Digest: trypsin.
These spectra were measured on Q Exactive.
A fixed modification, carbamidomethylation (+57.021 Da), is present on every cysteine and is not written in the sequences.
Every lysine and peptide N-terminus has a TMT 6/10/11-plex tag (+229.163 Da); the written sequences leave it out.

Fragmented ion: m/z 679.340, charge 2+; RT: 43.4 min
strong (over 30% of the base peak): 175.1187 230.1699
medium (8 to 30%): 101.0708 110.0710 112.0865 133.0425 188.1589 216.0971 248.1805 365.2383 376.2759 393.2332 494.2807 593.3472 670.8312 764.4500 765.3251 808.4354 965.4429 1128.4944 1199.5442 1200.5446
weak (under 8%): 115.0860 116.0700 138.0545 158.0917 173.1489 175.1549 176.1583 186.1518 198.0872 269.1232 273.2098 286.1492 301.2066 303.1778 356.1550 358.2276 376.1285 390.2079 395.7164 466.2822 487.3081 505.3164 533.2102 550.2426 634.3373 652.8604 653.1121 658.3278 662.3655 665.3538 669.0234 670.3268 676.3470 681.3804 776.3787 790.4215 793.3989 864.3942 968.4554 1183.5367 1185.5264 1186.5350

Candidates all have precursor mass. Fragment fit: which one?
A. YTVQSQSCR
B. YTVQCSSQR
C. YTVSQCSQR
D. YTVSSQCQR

Best fit: C

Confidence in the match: 0.99
Peak identities:
m/z 101.0708: imm Q
m/z 112.0865: imm R-NH3
m/z 133.0425: imm C(cam)
m/z 158.0917: y1-NH3+
m/z 175.1187: y1+
m/z 230.1699: cleaved tag
m/z 286.1492: y2-NH3+
m/z 303.1778: y2+
m/z 365.2383: a1+
m/z 376.1285: int(SQC)
m/z 390.2079: y3+
m/z 393.2332: b1+
m/z 466.2822: a2+
m/z 494.2807: b2+
m/z 533.2102: y4-NH3+
m/z 550.2426: y4+
m/z 593.3472: b3+
m/z 662.3655: b4-H2O+
m/z 670.3268: precursor-H2O++
m/z 670.8312: precursor-NH3++
m/z 765.3251: y6+
m/z 790.4215: b5-H2O+
m/z 808.4354: b5+
m/z 864.3942: y7+
m/z 965.4429: y8+
m/z 968.4554: b6+